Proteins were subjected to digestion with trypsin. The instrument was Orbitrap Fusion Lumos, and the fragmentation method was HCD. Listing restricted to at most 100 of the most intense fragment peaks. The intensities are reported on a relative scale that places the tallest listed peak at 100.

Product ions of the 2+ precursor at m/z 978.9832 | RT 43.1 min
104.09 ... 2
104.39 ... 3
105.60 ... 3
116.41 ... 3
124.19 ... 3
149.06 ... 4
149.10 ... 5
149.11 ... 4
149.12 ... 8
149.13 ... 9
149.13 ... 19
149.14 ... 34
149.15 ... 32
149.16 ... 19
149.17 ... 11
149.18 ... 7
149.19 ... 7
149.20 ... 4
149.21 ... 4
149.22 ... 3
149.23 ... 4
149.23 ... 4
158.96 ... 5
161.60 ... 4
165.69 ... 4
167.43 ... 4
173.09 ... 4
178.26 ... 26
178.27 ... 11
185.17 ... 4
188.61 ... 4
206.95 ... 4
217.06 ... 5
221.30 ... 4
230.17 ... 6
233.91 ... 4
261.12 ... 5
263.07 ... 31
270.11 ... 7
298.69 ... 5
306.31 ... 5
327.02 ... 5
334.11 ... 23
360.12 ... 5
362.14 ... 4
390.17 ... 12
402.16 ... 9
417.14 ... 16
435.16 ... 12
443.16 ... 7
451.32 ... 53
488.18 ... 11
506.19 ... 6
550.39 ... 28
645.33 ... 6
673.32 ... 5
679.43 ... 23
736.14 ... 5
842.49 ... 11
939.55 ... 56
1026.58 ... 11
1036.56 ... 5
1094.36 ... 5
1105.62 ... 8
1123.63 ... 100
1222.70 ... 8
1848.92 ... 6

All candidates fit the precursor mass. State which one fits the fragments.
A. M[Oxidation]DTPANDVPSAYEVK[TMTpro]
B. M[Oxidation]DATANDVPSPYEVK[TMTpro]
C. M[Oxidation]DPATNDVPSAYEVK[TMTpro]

B, i.e. M[Oxidation]DATANDVPSPYEVK[TMTpro].

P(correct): 0.99
Labelled peaks:
y1: 451.32
y2: 550.39
y3: 679.43
y4: 842.49
y5: 939.55
y6: 1026.58
y7: 1123.63
y8: 1222.70
b2: 263.07
b3: 334.11
b4: 435.16
b5: 506.19
y7-H2O: 1105.62
b3-CH4SO: 270.11
b4-H2O: 417.14
b5-H2O: 488.18
int. AT: 173.09
int. PY: 261.12
int. PYE: 390.17
int. TAND: 402.16
int. PSPYEV: 673.32